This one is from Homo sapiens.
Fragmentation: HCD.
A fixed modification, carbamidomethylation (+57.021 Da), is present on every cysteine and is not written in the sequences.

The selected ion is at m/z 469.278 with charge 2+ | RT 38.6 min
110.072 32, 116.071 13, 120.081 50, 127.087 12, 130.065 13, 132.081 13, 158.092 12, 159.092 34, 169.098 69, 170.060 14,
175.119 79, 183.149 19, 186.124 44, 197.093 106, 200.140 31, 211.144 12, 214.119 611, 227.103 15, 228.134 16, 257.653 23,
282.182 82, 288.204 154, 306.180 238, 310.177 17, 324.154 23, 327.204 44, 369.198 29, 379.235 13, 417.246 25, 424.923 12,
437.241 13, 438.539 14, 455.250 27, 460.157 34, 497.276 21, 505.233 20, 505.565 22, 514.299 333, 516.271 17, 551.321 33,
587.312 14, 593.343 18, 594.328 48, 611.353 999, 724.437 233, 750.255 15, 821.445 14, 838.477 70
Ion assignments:
* 158.09 = y(1)-NH3
* 175.12 = y(1)
* 183.15 = int. LP-CO
* 186.12 = a(2)
* 197.09 = b(2)-NH3
* 200.14 = int. NL-CO
* 211.14 = int. LP
* 214.12 = b(2)
* 227.10 = int. PE
* 228.13 = int. NL
* 257.65 = y(4)^2
* 288.20 = y(2)
* 306.18 = y(5)^2
* 310.18 = b(3)-NH3
* 324.15 = int. PPE
* 327.20 = b(3)
* 417.25 = y(3)
* 437.24 = int. LPPE
* 497.28 = y(4)-NH3
* 514.30 = y(4)
* 593.34 = y(5)-H2O
* 594.33 = y(5)-NH3
* 611.35 = y(5)
* 724.44 = y(6)
* 821.45 = y(7)-NH3
* 838.48 = y(7)
Peptide matches: {"VNLPPELR": 0.99}
Share of listed intensity explained: 85%
Backbone bonds with an ion: 7 of 7
From protein: Tumor necrosis factor receptor superfamily member 13B (TNFRSF13B, O14836)
Protein positions: 112-119
Taxon: Homo sapiens
Neutral mass: 936.541 Da